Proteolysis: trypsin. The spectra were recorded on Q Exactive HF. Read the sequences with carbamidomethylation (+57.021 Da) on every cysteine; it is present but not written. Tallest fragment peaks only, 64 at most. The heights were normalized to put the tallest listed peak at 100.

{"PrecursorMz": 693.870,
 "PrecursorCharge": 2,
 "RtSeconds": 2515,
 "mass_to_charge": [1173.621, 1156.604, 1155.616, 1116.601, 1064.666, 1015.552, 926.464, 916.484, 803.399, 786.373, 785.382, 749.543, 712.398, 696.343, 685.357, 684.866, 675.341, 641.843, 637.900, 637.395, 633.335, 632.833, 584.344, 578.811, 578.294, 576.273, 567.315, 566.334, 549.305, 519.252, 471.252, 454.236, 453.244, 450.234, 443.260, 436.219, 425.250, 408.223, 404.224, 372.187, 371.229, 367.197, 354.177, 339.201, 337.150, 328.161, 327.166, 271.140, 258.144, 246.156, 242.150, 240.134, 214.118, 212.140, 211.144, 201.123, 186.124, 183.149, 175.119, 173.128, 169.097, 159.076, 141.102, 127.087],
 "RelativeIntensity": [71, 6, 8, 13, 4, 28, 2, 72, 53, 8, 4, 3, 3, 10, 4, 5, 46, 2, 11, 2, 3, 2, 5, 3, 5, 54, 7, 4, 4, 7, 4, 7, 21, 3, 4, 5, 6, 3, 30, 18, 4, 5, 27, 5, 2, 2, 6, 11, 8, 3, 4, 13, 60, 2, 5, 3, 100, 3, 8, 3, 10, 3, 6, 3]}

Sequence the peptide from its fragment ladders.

The 2+ precursor ion, m/z 693.870, has neutral mass 1385.725 Da.

y ions: C-terminus first, starting mass water plus a proton (19.018):
y1 175.119: +156.101 = R
y2 246.156: +71.037 = A
y4 404.224: +158.068 = maybe A + S, or G + T; order not shown
y5 519.252: +115.028 = D
y6 576.273: +57.021 = G
y7 675.341: +99.068 = V
y8 803.399: +128.058 = Q
y9 916.484: +113.085 = L/I
y10 1015.552: +99.068 = V
y11 1116.601: +101.049 = T
y12 1173.621: +57.020 = G
The gap from the last y ion to the whole peptide (MH+) is 213.11, which corresponds to maybe G + R, or N + V; order not shown

Start at 1.007 (a proton) and follow the b series from the N-terminus:
b2 214.118: +213.111 = maybe G + R, or N + V; order not shown
b3 271.140: +57.022 = G
b4 372.187: +101.047 = T
b5 471.252: +99.065 = V
b6 584.344: +113.092 = L/I
b7 712.398: +128.054 = Q

From these steps alone: [gap 213.111]GTVLQVGD[gap 158.068]AR. Any L could be I.

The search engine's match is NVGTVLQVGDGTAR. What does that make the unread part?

213.111 Da is NV, whose residues add up to 213.111.
158.068 Da is GT, whose residues add up to 158.069.
Calculated mass 1385.726 Da; observed 1385.725 Da.

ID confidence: 0.99
Annotated peaks: 159.08 [int(GT)]; 173.13 [int(TV-CO)]; 175.12 [y1]; 186.12 [a2]; 201.12 [int(TV)]; 214.12 [b2]; 240.13 [int(VGT-H2O)]; 242.15 [int(LQ)]; 246.16 [y2]; 258.14 [int(VGT)]; 271.14 [b3]; 354.18 [b4-H2O]; 371.23 [int(GTVL)]; 372.19 [b4]; 404.22 [y4]; 443.26 [a5]; 450.23 [y9-NH3++]; 453.24 [b5-H2O]; 471.25 [b5]; 519.25 [y5]; 566.33 [b6-H2O]; 567.32 [b6-NH3]; 576.27 [y6]; 584.34 [b6]; 675.34 [y7]; 684.87 [precursor-H2O++]; 685.36 [precursor-NH3++]; 712.40 [b7]; 785.38 [y8-H2O]; 786.37 [y8-NH3]; 803.40 [y8]; 916.48 [y9]; 1015.55 [y10]; 1116.60 [y11]; 1155.62 [y12-H2O]; 1156.60 [y12-NH3]; 1173.62 [y12]